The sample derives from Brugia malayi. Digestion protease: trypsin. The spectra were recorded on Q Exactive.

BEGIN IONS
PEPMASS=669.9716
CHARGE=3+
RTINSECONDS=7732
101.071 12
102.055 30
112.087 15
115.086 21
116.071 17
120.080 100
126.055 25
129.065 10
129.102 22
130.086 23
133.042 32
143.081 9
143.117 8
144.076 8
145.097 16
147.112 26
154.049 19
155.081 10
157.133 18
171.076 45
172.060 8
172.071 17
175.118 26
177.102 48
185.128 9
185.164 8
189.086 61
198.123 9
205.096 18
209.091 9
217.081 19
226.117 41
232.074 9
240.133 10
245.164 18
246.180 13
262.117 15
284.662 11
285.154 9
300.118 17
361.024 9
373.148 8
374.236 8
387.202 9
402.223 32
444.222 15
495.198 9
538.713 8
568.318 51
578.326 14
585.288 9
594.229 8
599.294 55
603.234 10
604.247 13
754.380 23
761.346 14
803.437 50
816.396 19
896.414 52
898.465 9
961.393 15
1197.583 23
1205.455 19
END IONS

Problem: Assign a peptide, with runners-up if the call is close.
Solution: SEC[+57.0215]ARPQC[+57.0215]SEPQGFGAVK
How sure: near certain, 99%

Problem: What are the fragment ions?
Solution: immonium Q at 101.071; immonium E at 102.055; immonium R-NH3 at 112.087; immonium F at 120.080; y1-H2O+ at 129.102; y1-NH3+ at 130.086; immonium C(cam) at 133.042; y1+ at 147.112; a2+ at 189.086; b2+ at 217.081; y2+ at 246.180; internal-GFG at 262.117; y4+ at 374.236; y8++ at 402.223; b8++ at 495.198; b9++ at 538.713; y6+ at 578.326; b10-H2O++ at 594.229; b10++ at 603.234; b5+ at 604.247; y8+ at 803.437; y15++ at 816.396; y16++ at 896.414; b10+ at 1205.455